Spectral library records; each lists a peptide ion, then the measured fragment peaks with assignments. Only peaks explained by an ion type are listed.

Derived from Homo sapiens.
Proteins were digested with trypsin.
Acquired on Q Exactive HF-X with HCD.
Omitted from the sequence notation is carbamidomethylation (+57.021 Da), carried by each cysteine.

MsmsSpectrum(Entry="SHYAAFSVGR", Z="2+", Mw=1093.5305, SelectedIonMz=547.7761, ions={110.073: (17, "imm. H"), 136.077: (8, "imm. Y"), 158.094: (2, "y1-17"), 175.121: (16, "y1"), 197.105: (16, "a2"), 207.089: (4, "b2-18"), 215.115: (2, "y2-17"), 225.100: (100, "b2"), 232.140: (4, "y2"), 235.108: (4, "int YA"), 306.145: (2, "int YAA"), 370.153: (4, "b3-18"), 388.164: (27, "b3"), 418.243: (3, "y4"), 459.198: (4, "b4"), 504.262: (10, "y9^2+"), 539.267: (4, "p-17^2+"), 565.316: (10, "y5"), 636.351: (16, "y6"), 707.389: (39, "y7"), 870.453: (61, "y8")})
Estimated probability: 99%